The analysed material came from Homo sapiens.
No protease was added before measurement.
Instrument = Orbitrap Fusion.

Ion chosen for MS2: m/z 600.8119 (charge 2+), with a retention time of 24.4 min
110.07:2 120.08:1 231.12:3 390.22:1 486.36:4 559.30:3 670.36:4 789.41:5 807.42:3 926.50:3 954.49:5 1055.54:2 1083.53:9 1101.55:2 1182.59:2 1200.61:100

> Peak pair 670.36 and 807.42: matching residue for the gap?
Subtraction gives 137.06, which matches the residue mass of histidine (H) (137.06).

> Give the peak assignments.
110.07 = immonium H, 120.08 = immonium F, 670.36 = b5, 789.41 = b6-H2O, 807.42 = b6, 954.49 = b7, 1055.54 = a8, 1083.53 = b8, 1200.61 = parent

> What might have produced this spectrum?
- RQQEKHFEV (confidence 0.99)

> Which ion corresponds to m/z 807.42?
At m/z 807.42 the ion is b6, which denotes the first 6 residues (RQQEKH), charge 1+.

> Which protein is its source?
Kinesin-like protein KIF18B (KIF18B, Q86Y91), residues 143 to 151.